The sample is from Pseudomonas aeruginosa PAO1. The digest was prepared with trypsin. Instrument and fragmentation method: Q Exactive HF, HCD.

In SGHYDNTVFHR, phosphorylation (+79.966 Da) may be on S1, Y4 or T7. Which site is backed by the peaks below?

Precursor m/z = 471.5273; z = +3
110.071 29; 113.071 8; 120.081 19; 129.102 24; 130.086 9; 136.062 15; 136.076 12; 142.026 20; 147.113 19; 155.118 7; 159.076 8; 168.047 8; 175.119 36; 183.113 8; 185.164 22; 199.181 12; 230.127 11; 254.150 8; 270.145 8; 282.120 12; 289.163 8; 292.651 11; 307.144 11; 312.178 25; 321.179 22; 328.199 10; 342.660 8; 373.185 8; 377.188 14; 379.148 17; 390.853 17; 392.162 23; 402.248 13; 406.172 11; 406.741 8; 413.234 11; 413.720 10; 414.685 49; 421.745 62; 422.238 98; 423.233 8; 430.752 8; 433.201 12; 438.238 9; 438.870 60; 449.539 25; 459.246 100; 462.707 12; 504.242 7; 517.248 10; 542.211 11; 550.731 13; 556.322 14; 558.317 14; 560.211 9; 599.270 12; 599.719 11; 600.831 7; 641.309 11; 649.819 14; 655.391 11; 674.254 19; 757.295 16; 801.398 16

The observation of b5 at 560.211 and b6 at 674.254 is consistent with T7 and inconsistent with Y4. When tested against b3 at 282.120, b5 at 560.211 and b6 at 674.254, the placement at T7 holds and the placement at S1 does not. So it is T7: SGHYDNT(ph)VFHR.

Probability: 99%
Assignments: 459.25 y3 | 438.87 prec-H3PO4^3+ | 175.12 y1 | 110.07 imm H | 312.18 y2 | 321.18 y5-H3PO4^2+ | 674.25 b6 | 120.08 imm F | 379.15 b7-H3PO4^2+ | 757.30 b7-H3PO4 | 558.32 y4 | 136.08 imm Y | 282.12 b3 | 230.13 y3^2+ | 517.25 y8-H3PO4^2+ | 560.21 b5